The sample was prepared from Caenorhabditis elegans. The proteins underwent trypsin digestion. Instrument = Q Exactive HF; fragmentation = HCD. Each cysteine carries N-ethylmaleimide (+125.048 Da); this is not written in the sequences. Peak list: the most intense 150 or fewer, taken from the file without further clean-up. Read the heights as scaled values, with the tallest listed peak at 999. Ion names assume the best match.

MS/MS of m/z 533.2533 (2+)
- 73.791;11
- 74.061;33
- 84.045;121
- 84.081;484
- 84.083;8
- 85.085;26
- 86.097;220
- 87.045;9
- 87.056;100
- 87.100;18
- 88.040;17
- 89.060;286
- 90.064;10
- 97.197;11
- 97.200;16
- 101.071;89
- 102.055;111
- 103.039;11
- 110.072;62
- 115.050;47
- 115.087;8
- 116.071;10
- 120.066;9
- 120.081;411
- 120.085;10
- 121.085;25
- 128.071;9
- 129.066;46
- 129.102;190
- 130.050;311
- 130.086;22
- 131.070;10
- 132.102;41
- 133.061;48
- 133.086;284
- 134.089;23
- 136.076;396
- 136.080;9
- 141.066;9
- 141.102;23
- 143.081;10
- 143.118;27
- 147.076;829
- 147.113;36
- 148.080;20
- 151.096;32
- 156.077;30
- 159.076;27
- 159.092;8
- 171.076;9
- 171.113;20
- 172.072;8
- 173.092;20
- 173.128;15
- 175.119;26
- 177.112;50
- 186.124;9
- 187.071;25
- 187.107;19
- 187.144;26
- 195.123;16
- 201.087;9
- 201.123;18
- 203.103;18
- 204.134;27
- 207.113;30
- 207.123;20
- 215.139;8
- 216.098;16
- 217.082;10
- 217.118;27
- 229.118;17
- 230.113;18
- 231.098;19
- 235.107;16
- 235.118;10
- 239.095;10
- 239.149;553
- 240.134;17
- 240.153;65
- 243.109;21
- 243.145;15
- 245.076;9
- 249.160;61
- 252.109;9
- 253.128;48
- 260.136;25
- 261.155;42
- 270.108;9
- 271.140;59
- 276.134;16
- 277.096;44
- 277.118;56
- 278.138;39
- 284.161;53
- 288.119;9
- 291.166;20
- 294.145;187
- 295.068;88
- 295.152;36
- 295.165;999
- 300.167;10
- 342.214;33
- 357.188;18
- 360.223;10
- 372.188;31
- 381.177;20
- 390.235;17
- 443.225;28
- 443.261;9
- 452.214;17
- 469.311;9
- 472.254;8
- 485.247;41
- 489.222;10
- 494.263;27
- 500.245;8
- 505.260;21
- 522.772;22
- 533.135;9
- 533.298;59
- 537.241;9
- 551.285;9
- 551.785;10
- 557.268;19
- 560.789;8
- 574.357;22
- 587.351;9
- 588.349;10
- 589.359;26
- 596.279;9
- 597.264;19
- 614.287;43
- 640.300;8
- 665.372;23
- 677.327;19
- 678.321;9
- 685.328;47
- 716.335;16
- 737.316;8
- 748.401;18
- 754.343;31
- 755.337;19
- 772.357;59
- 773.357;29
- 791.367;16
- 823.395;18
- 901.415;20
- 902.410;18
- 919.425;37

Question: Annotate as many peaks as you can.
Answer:
* 84.045 = Imm-E-H2O
* 87.056 = Imm-N
* 101.071 = a2
* 102.055 = Imm-E
* 120.081 = Imm-F
* 121.085 = Imm-F isotope
* 129.066 = b2
* 130.050 = y1-NH3
* 147.076 = y1
* 148.080 = y1 isotope
* 243.109 = b3
* 270.108 = internal EAS-H2O
* 276.134 = y2-H2O
* 277.118 = y2-NH3
* 288.119 = internal EAS
* 294.145 = y2
* 295.152 = y2 isotope
* 381.177 = y3
* 443.225 = internal K[+114.0429]EA
* 452.214 = y4
* 485.247 = b4
* 489.222 = y8-NH3++
* 557.268 = internal NK[+114.0429]EA
* 596.279 = b5-H2O
* 597.264 = b5-NH3
* 614.287 = b5
* 685.328 = b6
* 754.343 = b7-H2O
* 755.337 = b7-NH3
* 772.357 = b7
* 773.357 = b7 isotope
* 823.395 = y6
* 901.415 = b8-H2O
* 902.410 = b8-H2O isotope
* 919.425 = b8

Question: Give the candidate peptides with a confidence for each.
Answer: AGNK[+114.0429]EASFQ
Confidence: 99%
Alternatives: -

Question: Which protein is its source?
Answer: Lamin-1 (lmn-1, Q21443), residues 480 to 488.